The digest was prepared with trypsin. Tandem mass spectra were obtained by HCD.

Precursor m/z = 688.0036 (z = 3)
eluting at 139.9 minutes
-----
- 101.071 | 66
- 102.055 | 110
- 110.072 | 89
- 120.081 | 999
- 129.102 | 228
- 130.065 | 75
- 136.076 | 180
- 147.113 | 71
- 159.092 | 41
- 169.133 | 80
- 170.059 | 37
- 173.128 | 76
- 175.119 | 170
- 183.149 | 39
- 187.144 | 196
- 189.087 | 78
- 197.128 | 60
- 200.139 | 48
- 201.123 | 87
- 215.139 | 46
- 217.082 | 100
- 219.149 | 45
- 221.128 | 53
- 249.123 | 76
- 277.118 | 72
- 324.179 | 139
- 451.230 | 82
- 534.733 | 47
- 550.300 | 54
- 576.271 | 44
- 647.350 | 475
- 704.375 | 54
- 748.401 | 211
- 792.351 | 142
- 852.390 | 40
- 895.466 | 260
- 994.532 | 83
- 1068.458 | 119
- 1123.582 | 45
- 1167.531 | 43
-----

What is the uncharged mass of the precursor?
2060.989 Da. Working: subtract the proton mass 1.00728 from the m/z, then multiply by 3.

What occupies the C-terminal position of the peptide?
Arginine (R).

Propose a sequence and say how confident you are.
SEAKDNFFEVFTPVFER (99%)

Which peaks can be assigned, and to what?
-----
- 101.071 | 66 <?>
- 102.055 | 110 <imm E>
- 110.072 | 89 <?>
- 120.081 | 999 <imm F>
- 129.102 | 228 <?>
- 130.065 | 75 <?>
- 136.076 | 180 <?>
- 147.113 | 71 <?>
- 159.092 | 41 <?>
- 169.133 | 80 <internal PV-CO>
- 170.059 | 37 <?>
- 173.128 | 76 <?>
- 175.119 | 170 <y1>
- 183.149 | 39 <?>
- 187.144 | 196 <?>
- 189.087 | 78 <a2>
- 197.128 | 60 <internal PV>
- 200.139 | 48 <internal AK>
- 201.123 | 87 <?>
- 215.139 | 46 <?>
- 217.082 | 100 <b2>
- 219.149 | 45 <?>
- 221.128 | 53 <internal FT-CO>
- 249.123 | 76 <internal FT>
- 277.118 | 72 <internal FE>
- 324.179 | 139 <y5(2+)>
- 451.230 | 82 <y3>
- 534.733 | 47 <b9(2+)>
- 550.300 | 54 <y4>
- 576.271 | 44 <?>
- 647.350 | 475 <y5>
- 704.375 | 54 <?>
- 748.401 | 211 <y6>
- 792.351 | 142 <b7>
- 852.390 | 40 <?>
- 895.466 | 260 <y7>
- 994.532 | 83 <y8>
- 1068.458 | 119 <b9>
- 1123.582 | 45 <y9>
- 1167.531 | 43 <b10>
-----

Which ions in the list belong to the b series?
b2, b7, b9 and b10.